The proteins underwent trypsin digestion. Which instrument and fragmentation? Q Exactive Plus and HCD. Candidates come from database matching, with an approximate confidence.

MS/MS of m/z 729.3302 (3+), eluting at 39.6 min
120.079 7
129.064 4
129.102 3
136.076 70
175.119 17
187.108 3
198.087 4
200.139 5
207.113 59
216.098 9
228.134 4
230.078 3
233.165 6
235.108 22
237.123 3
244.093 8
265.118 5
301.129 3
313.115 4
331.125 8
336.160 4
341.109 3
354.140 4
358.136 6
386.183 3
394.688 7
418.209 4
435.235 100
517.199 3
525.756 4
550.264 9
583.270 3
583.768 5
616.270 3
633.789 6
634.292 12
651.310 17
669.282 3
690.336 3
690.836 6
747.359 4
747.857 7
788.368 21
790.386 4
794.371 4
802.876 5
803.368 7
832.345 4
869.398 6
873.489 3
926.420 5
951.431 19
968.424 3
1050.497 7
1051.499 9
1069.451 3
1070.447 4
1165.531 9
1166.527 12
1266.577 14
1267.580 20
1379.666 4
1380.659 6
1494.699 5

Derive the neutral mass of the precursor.
2184.969 Da, which is the difference m/z − 1.00728 multiplied by 3.

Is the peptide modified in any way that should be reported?
The answer is no.

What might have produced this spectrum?
AYTNDQNLTDVYHTDPYR
Chance of being right: 99%

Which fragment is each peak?
435.235 y(3)+ | 136.076 Imm-Y | 207.113 a(2)+ | 235.108 b(2)+ | 788.368 y(6)+ | 1267.580 y(10)+ 13C | 951.431 y(7)+ | 651.310 y(5)+ | 175.119 y(1)+ | 1266.577 y(10)+ | 634.292 y(5)-NH3+ | 1166.527 y(9)+ 13C | 216.098 internal TN | 1051.499 y(8)+ 13C | 1165.531 y(9)+ | 550.264 y(4)+ | 331.125 internal TND | 244.093 internal DQ | 394.688 y(6)++ | 1050.497 y(8)+ | 747.857 y(12)++ 13C | 358.136 internal NDQ | 633.789 y(10)++ | 802.876 y(13)-NH3++ | 200.139 internal NL-CO | 265.118 internal YT | 313.115 internal TND-H2O | 198.087 internal TN-H2O | 525.756 y(8)++ | 336.160 b(3)+ | 418.209 y(3)-NH3+ | 747.359 y(12)++ | 228.134 internal NL | 354.140 internal HTD | 1379.666 y(11)+ | 230.078 internal ND | 583.270 y(9)++ | 690.336 y(11)++ | 301.129 internal YH | 237.123 internal YT-CO

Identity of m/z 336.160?
For m/z 336.160, the assignment is b(3)+: the first 3 residues (AYT), charge 1+.